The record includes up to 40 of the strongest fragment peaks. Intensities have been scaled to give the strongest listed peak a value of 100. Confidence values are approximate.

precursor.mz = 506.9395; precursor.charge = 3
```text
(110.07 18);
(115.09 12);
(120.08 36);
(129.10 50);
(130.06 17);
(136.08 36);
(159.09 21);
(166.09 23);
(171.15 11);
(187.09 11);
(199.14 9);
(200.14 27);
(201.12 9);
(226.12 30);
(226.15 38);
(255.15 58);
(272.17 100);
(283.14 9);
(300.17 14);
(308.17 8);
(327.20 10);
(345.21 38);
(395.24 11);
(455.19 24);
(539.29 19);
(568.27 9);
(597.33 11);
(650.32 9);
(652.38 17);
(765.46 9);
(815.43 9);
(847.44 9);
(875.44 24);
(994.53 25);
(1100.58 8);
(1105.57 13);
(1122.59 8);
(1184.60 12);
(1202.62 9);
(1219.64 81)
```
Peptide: WLPQNDLLGHPKT
Conf.: moderate, 70%
Also possible: WIPQNDLLGHPKT (very low, 30%)
I/L variants: identical fragment masses.
Peak assignments, assuming the first: {"345.21": "y3", "539.29": "y5", "652.38": "y6", "765.46": "y7", "994.53": "y9", "1122.59": "y10", "1219.64": "y11", "300.17": "b2", "327.20": "y3-H2O", "1105.57": "y10-NH3", "1202.62": "y11-NH3", "272.17": "a2", "226.12": "int(PQ)", "226.15": "int(PK)", "308.17": "int(LGH)", "455.19": "int(PQND)", "568.27": "int(PQNDL)", "110.07": "immonium H", "159.09": "immonium W"}

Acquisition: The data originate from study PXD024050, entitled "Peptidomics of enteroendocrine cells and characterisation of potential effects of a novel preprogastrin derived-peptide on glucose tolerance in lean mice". The sample is from Mus musculus. No protease step here; the peptides were measured undigested. The spectra were recorded on Q Exactive.